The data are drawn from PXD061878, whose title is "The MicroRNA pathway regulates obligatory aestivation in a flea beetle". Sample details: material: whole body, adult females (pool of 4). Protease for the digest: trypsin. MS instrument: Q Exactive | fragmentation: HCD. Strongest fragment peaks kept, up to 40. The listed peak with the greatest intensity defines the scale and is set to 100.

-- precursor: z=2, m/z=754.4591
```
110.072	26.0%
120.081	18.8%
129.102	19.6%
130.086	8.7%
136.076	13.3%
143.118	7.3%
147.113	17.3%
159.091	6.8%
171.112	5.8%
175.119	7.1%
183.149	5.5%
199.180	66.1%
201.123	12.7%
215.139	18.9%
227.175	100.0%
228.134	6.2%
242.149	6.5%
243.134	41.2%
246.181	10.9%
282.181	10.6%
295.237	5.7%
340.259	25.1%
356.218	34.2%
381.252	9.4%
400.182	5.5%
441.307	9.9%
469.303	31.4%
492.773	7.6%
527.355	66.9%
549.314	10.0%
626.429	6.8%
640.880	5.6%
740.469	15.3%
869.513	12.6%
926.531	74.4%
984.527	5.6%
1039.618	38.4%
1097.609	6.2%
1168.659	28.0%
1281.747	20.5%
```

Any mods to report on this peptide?
No, none to report.

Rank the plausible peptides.
- LLLELGENVPALVK (99%)

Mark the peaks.
129.102: y1-H2O | 130.086: y1-NH3 | 143.118: int LG-CO | 147.113: y1 | 171.112: int LG | 199.180: a2 | 215.139: int LE-CO | 227.175: b2 | 243.134: int LE | 246.181: y2 | 282.181: int PAL | 340.259: b3 | 356.218: int LLE | 381.252: int VPAL | 400.182: int GENV | 441.307: a4 | 469.303: b4 | 527.355: y5 | 626.429: y6 | 740.469: y7 | 869.513: y8 | 926.531: y9 | 1039.618: y10 | 1168.659: y11 | 1281.747: y12

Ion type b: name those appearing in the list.
b2, b3 and b4.

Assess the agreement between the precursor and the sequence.
Calculated m/z: 754.4583; error: +1.0 ppm.

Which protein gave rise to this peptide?
Vacuolar protein sorting-associated protein 16 homolog (PSYICH_LOCUS10105, A0A9P0CZL6), residues 553 to 566.